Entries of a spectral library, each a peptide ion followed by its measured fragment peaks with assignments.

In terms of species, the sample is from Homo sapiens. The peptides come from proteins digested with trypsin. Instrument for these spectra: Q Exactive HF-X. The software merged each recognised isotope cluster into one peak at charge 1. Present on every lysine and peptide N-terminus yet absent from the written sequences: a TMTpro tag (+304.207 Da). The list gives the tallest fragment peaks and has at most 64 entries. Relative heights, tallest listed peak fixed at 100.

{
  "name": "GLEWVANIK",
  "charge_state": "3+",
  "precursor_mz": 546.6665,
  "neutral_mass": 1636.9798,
  "mz": [110.072, 120.081, 136.076, 141.066, 143.118, 159.092, 169.061, 171.113, 175.119, 183.113, 186.087, 187.087, 200.139, 213.087, 223.156, 230.170, 233.181, 254.150, 258.161, 298.119, 300.437, 300.451, 305.214, 323.224, 362.236, 388.288, 395.725, 396.226, 418.299, 434.257, 447.326, 451.320, 452.251, 461.306, 475.321, 519.344, 564.405, 574.390, 576.368, 604.363, 661.385, 661.420, 662.426, 673.385, 678.448, 689.417, 711.433, 732.458, 749.485, 760.453, 761.455, 762.447, 763.451, 790.442, 862.519, 889.509, 890.514, 931.568, 932.566, 935.576, 936.587, 937.583, 960.549, 961.553],
  "intensity": [5, 7, 1, 2, 3, 56, 3, 3, 2, 2, 7, 8, 7, 2, 2, 9, 3, 2, 3, 3, 2, 2, 12, 6, 8, 4, 2, 4, 3, 6, 3, 72, 1, 2, 19, 4, 14, 4, 8, 100, 5, 2, 2, 5, 14, 3, 2, 13, 11, 4, 5, 8, 12, 65, 2, 5, 7, 2, 6, 2, 2, 5, 2, 4],
  "ion": ["", "", "", "", "internal VA-CO", "imm. W", "", "internal VA", "", "", "internal AN", "", "", "", "", "", "", "", "", "", "", "", "tag ion", "", "b1", "", "", "", "", "", "a2", "y1", "", "", "b2", "", "y2", "", "a3", "b3", "", "y3-NH3", "", "", "y3", "", "", "y4-NH3", "y4", "", "", "a4", "", "b4", "", "b5", "", "", "", "", "", "", "b6", ""]
}
Assignment confidence: confident, 99%

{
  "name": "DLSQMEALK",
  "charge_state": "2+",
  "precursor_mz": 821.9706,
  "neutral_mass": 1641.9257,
  "mz": [110.072, 173.150, 175.119, 179.170, 209.450, 230.170, 232.177, 233.180, 248.194, 305.214, 323.225, 376.288, 388.288, 390.304, 404.283, 418.299, 420.242, 434.258, 451.320, 452.285, 519.346, 531.383, 533.326, 564.404, 565.362, 582.361, 606.358, 618.414, 620.358, 635.441, 636.401, 653.398, 677.417, 681.428, 690.411, 706.429, 709.422, 719.434, 748.416, 774.469, 775.473, 861.546, 869.495, 878.474, 879.458, 880.459, 954.542, 963.564, 991.557, 1008.500, 1048.596, 1062.595, 1079.535, 1193.627, 1226.660, 1339.733, 1417.837, 1464.794, 1468.799, 1470.812, 1482.807, 1487.821, 1579.982, 1643.942],
  "intensity": [7, 7, 9, 7, 9, 65, 14, 23, 7, 74, 17, 17, 16, 32, 25, 70, 40, 6, 100, 7, 13, 18, 16, 17, 7, 23, 19, 13, 14, 19, 7, 24, 16, 8, 17, 12, 8, 8, 25, 16, 32, 10, 9, 18, 8, 8, 7, 9, 23, 31, 9, 23, 28, 25, 12, 7, 18, 8, 7, 10, 57, 89, 29, 65],
  "ion": ["", "", "", "", "", "", "", "", "", "tag ion", "", "", "", "", "", "", "b1", "", "y1", "", "", "", "b2", "y2", "", "", "", "y3-NH3", "b3", "y3", "", "", "", "", "", "", "", "", "b4", "", "", "", "", "", "b5", "b5 M+1", "", "", "", "b6", "", "", "b7", "", "", "", "", "", "", "", "", "", "", ""]
}
Assignment confidence: confident, 99%

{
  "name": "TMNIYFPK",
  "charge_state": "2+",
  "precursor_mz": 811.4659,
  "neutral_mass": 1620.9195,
  "mz": [110.072, 120.081, 136.076, 173.150, 175.119, 179.170, 209.207, 230.170, 232.177, 233.180, 246.091, 248.194, 305.214, 319.210, 323.224, 359.175, 362.236, 370.210, 378.267, 387.235, 388.288, 390.305, 392.249, 393.254, 404.282, 406.262, 418.299, 451.320, 461.305, 477.264, 509.308, 517.368, 531.383, 537.304, 547.370, 548.374, 590.348, 623.352, 635.406, 651.346, 689.416, 695.442, 734.472, 736.435, 758.439, 764.431, 776.447, 858.506, 871.521, 889.532, 899.500, 927.494, 934.589, 971.590, 988.603, 1046.567, 1074.561, 1075.643, 1401.801, 1443.754, 1459.787, 1461.773, 1464.795, 1467.793],
  "intensity": [6, 4, 5, 3, 7, 2, 4, 23, 5, 7, 3, 2, 20, 2, 4, 3, 7, 2, 4, 5, 7, 2, 2, 5, 3, 17, 5, 23, 2, 9, 2, 2, 2, 9, 4, 100, 8, 5, 9, 44, 6, 16, 2, 15, 3, 40, 6, 9, 4, 6, 10, 37, 2, 2, 6, 8, 17, 3, 2, 2, 5, 7, 13, 3],
  "ion": ["", "imm. F", "imm. Y", "", "", "", "", "", "", "", "internal MN", "", "tag ion", "", "", "internal MNI", "", "", "a1", "", "", "", "", "", "", "b1", "", "y1", "", "", "a2", "", "", "b2", "", "y2", "", "a3", "", "b3", "", "y3", "", "a4", "", "b4", "", "y4", "", "", "a5", "b5", "", "y5", "", "a6", "b6", "", "", "", "", "", "", ""]
}
Assignment confidence: confident, 99%

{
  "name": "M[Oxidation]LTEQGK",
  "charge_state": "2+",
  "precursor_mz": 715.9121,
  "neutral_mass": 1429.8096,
  "mz": [173.150, 179.170, 230.170, 232.177, 233.180, 276.217, 305.214, 360.258, 388.252, 388.288, 447.326, 451.320, 452.250, 473.341, 501.336, 508.342, 565.334, 602.384, 619.373, 636.401, 666.383, 703.432, 708.399, 713.418, 731.427, 747.435, 765.443, 795.425, 822.456, 831.492, 849.465, 859.486, 866.491, 874.461, 916.507, 920.500, 923.484, 934.515, 977.522, 979.575, 1062.612, 1134.651, 1137.656, 1141.624, 1180.665, 1187.670, 1188.661, 1192.678, 1194.677, 1204.693, 1205.575, 1205.681, 1210.594, 1211.700, 1252.657, 1260.668, 1268.685, 1270.678, 1275.699, 1296.741, 1348.805, 1366.717, 1366.820, 1430.818],
  "intensity": [2, 2, 16, 3, 7, 7, 13, 3, 17, 3, 4, 8, 10, 2, 8, 20, 4, 9, 4, 16, 4, 2, 4, 2, 16, 2, 15, 4, 2, 2, 2, 14, 13, 3, 5, 2, 3, 5, 2, 11, 8, 5, 8, 5, 2, 2, 6, 8, 5, 7, 4, 66, 7, 100, 4, 2, 5, 7, 17, 18, 5, 6, 90, 19],
  "ion": ["", "", "", "", "", "", "tag ion", "", "", "", "", "y1", "b1", "", "b2-CH4SO", "y2", "b2", "b3-CH4SO", "y3-NH3", "y3", "b3", "", "", "", "b4-CH4SO", "y4-H2O", "y4", "b4", "", "", "y5-NH3", "b5-CH4SO", "y5", "", "b6-CH4SO", "", "b5", "", "", "y6", "", "", "", "", "", "", "", "", "", "", "", "", "", "", "", "", "", "", "", "", "", "", "", "prec"]
}
Assignment confidence: confident, 99%

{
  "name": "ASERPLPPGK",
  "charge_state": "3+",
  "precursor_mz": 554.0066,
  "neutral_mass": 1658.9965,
  "mz": [183.150, 209.563, 230.170, 232.177, 233.181, 300.442, 305.214, 348.257, 376.251, 376.288, 388.288, 404.284, 451.321, 463.283, 479.787, 508.342, 541.309, 545.322, 546.324, 547.329, 548.373, 587.290, 592.327, 605.395, 609.353, 702.448, 731.402, 748.428, 749.444, 828.455, 913.546, 930.569, 941.539, 952.513, 958.564, 1066.566, 1072.582, 1227.702, 1266.694, 1275.730, 1285.796, 1286.793, 1320.706, 1328.725, 1332.744, 1335.737, 1337.733, 1338.729, 1343.755, 1345.755, 1347.759, 1349.771, 1351.770, 1365.728, 1377.762, 1427.834, 1430.843, 1435.895, 1440.912, 1486.860, 1498.868, 1503.882, 1596.033, 1660.007],
  "intensity": [5, 11, 13, 4, 4, 4, 12, 4, 10, 6, 4, 4, 6, 8, 4, 10, 12, 4, 5, 10, 9, 5, 5, 37, 5, 55, 21, 11, 4, 11, 6, 18, 8, 4, 4, 8, 7, 7, 9, 11, 4, 4, 20, 15, 15, 15, 29, 81, 10, 41, 21, 49, 28, 12, 9, 5, 6, 12, 6, 10, 68, 100, 4, 31],
  "ion": ["", "", "", "", "", "", "tag ion", "a1", "b1", "", "", "", "y1", "b2", "b6²⁺", "y2", "", "", "", "", "", "", "b3", "y3", "", "y4", "b4-NH3", "b4", "", "b5-NH3", "", "a6", "b6-NH3", "", "b6", "", "", "", "", "", "", "", "", "", "", "", "", "", "", "", "", "", "", "", "", "", "", "", "", "", "", "", "", "prec"]
}
Assignment confidence: confident, 99%